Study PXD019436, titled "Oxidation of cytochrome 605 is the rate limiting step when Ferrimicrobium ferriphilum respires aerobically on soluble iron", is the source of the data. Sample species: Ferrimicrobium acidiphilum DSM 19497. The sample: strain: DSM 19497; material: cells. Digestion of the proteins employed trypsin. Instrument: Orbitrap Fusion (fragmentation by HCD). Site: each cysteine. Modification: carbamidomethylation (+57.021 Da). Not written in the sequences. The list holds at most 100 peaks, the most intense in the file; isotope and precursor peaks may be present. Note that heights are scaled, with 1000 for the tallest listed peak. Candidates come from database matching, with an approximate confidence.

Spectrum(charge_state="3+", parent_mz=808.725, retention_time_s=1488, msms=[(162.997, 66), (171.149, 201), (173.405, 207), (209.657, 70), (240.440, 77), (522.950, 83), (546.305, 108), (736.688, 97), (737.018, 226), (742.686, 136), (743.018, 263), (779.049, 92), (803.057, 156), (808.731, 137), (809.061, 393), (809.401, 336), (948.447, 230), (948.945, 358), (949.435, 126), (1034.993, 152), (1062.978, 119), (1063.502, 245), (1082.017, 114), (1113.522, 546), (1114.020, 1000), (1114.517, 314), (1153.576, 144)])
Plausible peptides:
  VVTGTAPHGQGHETSWSM(ox)IVADK (0.50)
  VVTGTAPHGQGHETSW(ox)SMIVADK (0.10)
Observed mass: 2423.153 Da
Peak annotations, taking the likeliest candidate:
a2 171.149
y21+++ 742.686
y21+++ isotope 743.018
p-NH3+++ 803.057
p+++ 808.731
y17++ 948.447
y17++ isotope 948.945
y20++ 1062.978
b21++ 1082.017
y21++ 1113.522
y21++ isotope 1114.020
y21++ 2nd isotope 1114.517
y10 1153.576